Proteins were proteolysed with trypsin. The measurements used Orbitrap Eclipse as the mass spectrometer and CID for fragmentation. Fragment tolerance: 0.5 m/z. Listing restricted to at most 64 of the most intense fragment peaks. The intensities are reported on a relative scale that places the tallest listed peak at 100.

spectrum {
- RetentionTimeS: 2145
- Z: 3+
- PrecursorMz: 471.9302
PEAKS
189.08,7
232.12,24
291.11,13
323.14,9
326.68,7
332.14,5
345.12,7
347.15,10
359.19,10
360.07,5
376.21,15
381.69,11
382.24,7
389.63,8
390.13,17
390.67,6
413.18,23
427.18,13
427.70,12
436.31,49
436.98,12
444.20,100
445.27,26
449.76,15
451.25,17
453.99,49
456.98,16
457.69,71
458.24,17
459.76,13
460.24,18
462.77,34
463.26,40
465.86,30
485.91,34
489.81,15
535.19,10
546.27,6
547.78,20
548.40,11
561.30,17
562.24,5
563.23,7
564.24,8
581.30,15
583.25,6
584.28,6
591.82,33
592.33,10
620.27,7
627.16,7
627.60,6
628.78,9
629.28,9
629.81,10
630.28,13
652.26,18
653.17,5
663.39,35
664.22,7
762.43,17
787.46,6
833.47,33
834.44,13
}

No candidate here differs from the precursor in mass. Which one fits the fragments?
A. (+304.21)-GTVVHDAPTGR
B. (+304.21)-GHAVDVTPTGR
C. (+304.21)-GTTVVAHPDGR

Answer C: (+304.21)-GTTVVAHPDGR.

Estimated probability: 0.99
Interpreted peaks:
* 232.12 = y2
* 291.11 = y5²⁺
* 326.68 = y6²⁺
* 347.15 = y3
* 376.21 = y7²⁺
* 381.69 = b5²⁺
* 427.18 = y4-NH3
* 444.20 = y4
* 463.26 = b2
* 465.86 = parent-H2O³⁺
* 485.91 = b7²⁺
* 546.27 = b3-H2O
* 563.23 = y5-H2O
* 564.24 = b3 or y5-NH3
* 581.30 = y5
* 591.82 = b9²⁺
* 620.27 = b10²⁺
* 652.26 = y6
* 653.17 = y6 iso1
* 663.39 = b4
* 664.22 = b4 iso1
* 762.43 = b5
* 833.47 = b6
* 834.44 = b6 iso1